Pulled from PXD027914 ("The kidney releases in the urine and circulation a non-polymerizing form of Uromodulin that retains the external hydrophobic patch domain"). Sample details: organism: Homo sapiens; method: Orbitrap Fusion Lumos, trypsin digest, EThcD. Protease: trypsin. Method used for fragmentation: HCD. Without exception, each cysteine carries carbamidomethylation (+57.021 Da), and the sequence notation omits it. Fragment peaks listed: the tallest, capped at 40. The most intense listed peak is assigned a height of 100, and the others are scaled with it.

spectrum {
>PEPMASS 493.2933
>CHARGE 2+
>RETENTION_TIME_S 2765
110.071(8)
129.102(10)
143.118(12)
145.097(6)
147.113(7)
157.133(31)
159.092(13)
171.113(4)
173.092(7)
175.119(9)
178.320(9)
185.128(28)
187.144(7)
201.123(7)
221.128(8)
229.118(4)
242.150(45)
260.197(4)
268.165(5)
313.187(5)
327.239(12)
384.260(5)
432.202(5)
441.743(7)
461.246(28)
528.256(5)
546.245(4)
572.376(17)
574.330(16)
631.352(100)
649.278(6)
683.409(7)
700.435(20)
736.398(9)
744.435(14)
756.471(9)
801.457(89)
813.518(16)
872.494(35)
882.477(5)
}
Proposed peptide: LAGLGLSQAR - 0.99
Formula: C42H76N14O13
Precursor error: +0.4 ppm
Bonds covered: 7 of 9
Precursor neutral mass: 984.572 Da
Residues whose order the peaks leave open: S7-A9
Fragment assignments: 175.12 (y1); 461.25 (y4); 574.33 (y5); 631.35 (y6); 744.44 (y7); 801.46 (y8); 872.49 (y9); 185.13 (b2); 242.15 (b3); 157.13 (a2); 143.12 (internal-GL-CO); 171.11 (internal-GL); 201.12 (internal-LS)